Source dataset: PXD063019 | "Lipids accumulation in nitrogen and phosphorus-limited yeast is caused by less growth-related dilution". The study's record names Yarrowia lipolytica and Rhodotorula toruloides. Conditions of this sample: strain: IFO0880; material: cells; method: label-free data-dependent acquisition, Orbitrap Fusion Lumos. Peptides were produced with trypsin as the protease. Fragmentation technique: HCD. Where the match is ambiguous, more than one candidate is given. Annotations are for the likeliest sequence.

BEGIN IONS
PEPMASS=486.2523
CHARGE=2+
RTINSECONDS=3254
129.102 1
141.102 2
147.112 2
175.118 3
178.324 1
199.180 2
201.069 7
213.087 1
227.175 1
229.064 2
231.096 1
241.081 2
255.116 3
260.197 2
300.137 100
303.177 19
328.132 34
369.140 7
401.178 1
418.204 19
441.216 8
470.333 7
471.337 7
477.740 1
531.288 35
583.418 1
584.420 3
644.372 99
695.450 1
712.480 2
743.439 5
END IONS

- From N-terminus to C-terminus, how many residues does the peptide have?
  Length: 8 residues.

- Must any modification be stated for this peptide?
  Yes, the peptide carries N-ethylmaleimide on C1.

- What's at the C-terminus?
  R, arginine.

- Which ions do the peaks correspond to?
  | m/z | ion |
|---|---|
| 300.137 | a2 |
| 644.372 | y6 |
| 531.288 | y5 |
| 328.132 | b2 |
| 418.204 | y4 |
| 303.177 | y3 |
| 441.216 | b3 |
| 201.069 | a1 |
| 743.439 | y7 |
| 175.118 | y1 |
| 199.180 | internal LL-CO |
| 477.740 | p-NH3^2 |
| 227.175 | internal LL |
| 401.178 | y4-NH3 |

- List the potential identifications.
  C[Nethylmaleimide]VLLDGAR
Confidence: very high

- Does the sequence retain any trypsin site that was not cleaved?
  No.

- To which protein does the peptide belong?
  mannose-1-phosphate guanylyltransferase (FGENESH: predicted gene_6.417, A0A061AYE4, Rhodotorula toruloides), residues 297 to 304.